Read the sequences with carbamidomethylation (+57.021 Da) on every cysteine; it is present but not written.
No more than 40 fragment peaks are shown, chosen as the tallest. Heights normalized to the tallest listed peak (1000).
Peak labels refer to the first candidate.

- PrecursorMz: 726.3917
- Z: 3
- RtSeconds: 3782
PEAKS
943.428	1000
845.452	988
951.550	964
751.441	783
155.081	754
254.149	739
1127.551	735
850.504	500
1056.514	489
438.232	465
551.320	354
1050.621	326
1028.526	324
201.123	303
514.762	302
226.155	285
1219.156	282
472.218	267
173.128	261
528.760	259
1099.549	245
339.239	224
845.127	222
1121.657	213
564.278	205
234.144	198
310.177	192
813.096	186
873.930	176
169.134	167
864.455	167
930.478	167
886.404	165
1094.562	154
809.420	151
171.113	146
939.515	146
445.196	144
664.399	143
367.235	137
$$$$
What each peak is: {"y(2)+ +YK": 310.177, "y(4)+ +GA": 438.232, "y(5)+ +I": 551.320, "y(6)+ +L": 664.399, "y(7)+ +S": 751.441, "y(8)+ +V": 850.504, "y(9)+ +T": 951.550, "y(10)+ +V": 1050.621, "y(11)+ +A": 1121.657, "b(8)+": 886.404, "b(9)+ +G": 943.428, "b(9)++": 472.218, "b(10)+ +L": 1056.514, "b(10)++": 528.760, "b(11)+ +A": 1127.551, "b(11)++": 564.278, "a(11)+": 1099.549, "internal PG": 155.081, "internal GL": 171.113, "internal VT-CO": 173.128, "internal VT": 201.123}
Sequences that fit:
1. SMVREPGEGLAVTVSLIGAYK 0.99
Mods: none
Calculated mass: 2176.1562 Da
Bonds covered: 11 of 20
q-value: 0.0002
Protein match: Procollagen C-endopeptidase enhancer 1 (PCOLCE, Q15113)
Protein positions: 345-365
Organism: Homo sapiens
Precursor neutral mass: 2176.153 Da
Stretches of unproven order: S1-E8, G18-A19, Y20-K21

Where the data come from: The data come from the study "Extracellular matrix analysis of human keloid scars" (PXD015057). The material is from Homo sapiens. Experimental condition: material: dermis (de-epithelialized skin); extract: 0.5 M sodium chloride (loosely bound ECM fraction). Proteolysis: trypsin. Spectra were acquired on Q Exactive.